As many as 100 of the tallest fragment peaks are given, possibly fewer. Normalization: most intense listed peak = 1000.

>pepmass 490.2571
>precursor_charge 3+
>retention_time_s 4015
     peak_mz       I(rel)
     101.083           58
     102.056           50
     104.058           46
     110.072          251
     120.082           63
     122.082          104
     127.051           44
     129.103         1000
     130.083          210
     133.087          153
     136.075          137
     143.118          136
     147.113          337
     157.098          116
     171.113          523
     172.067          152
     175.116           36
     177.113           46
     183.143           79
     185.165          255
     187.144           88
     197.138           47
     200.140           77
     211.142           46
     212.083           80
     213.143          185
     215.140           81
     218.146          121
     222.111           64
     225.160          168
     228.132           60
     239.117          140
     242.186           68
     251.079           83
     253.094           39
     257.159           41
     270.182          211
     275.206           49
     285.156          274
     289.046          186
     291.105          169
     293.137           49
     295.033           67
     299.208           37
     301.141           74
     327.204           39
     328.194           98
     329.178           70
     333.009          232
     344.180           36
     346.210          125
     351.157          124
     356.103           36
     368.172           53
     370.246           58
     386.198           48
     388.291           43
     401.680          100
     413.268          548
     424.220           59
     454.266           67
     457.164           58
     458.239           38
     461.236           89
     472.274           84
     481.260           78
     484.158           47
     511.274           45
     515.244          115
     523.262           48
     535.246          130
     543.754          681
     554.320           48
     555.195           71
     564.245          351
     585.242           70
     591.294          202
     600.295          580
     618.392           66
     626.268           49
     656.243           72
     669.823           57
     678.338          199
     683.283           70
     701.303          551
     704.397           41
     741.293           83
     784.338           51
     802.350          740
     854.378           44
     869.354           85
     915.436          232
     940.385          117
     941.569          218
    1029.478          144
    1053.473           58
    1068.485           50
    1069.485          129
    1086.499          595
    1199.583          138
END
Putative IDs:
- IGVIGNLTHCDQAK	confident, 99%
PTMs: none | Monoisotopic mass: 1467.7504 Da | Precursor error: -0.6 ppm | Backbone bonds with an ion: 12 of 13 | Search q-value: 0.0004 | Observed mass: 1467.749 Da
Assigned peaks: y1 (147.113); y3 (346.210); y4 (461.236); y5 (564.245); y6 (701.303); y6^2 (351.157); y7 (802.350); y7^2 (401.680); y8 (915.436); y9 (1029.478); y9^2 (515.244); y10 (1086.499); y10^2 (543.754); y11 (1199.583); y11^2 (600.295); y13^2 (678.338); b2 (171.113); b3 (270.182); y1-18 (129.103); y2-18 (200.140); y3-17 (329.178); y7-18 (784.338); y10-18 (1068.485); y10-17^2 (535.246); y11-18^2 (591.294); y13-17^2 (669.823); a2 (143.118); a3 (242.186); int GV (157.098); int LT-28 (187.144); int LT (215.140); int IGN (285.156); int GVIG (327.204); int HCD (356.103); int HCDQ (484.158); imm H (110.072)

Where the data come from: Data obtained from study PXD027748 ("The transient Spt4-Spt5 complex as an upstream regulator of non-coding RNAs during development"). Source species: Paramecium tetraurelia. The study examines the role of the Spt4-Spt5 elongation complex in germline non-coding transcription during meiosis in Paramecium tetraurelia. Cells expressing 3xFLAG-tagged Spt4mB or Spt5m, and control cells, were harvested at the start of the sexual cycle, and anti-FLAG pull-downs were analysed by mass spectrometry to identify interacting proteins. Sample conditions: material: whole-cell extract; time: beginning of sexual cycle (meiosis); medium: WGP medium, then starved; extract: anti-FLAG immunoprecipitate. The digest was prepared with trypsin. Instrument: Q Exactive.